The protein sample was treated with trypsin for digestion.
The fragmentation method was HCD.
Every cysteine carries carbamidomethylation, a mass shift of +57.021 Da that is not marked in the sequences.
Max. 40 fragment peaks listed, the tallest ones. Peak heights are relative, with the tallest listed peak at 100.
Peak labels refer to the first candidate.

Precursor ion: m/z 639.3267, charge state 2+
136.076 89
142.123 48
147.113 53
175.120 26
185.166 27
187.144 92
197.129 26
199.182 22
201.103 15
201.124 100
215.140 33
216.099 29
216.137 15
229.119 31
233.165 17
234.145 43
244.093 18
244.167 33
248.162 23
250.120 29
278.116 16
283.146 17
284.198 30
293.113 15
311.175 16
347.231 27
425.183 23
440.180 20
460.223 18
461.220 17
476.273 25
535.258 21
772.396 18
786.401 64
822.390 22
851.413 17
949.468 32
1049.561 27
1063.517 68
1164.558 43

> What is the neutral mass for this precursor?
It comes to 1276.639 Da, via (m/z − 1.00728) × 2.

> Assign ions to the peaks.
147.11	y1 +K
234.15	y2 +S
347.23	y3 +L
476.27	y4 +E
786.40	y6 +FY
949.47	y7 +Y
1063.52	y8 +N
1164.56	y9 +T
215.14	b2 +IT
216.14	y2-H2O
197.13	b2-H2O
311.18	b3-H2O
187.14	a2
201.12	internal LS
216.10	internal TN
250.12	internal NY-CO
278.12	internal NY
293.11	internal YE
425.18	internal NYF
440.18	internal FYE
136.08	Imm-Y

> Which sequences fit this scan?
ITNYFYELSK
How sure: firm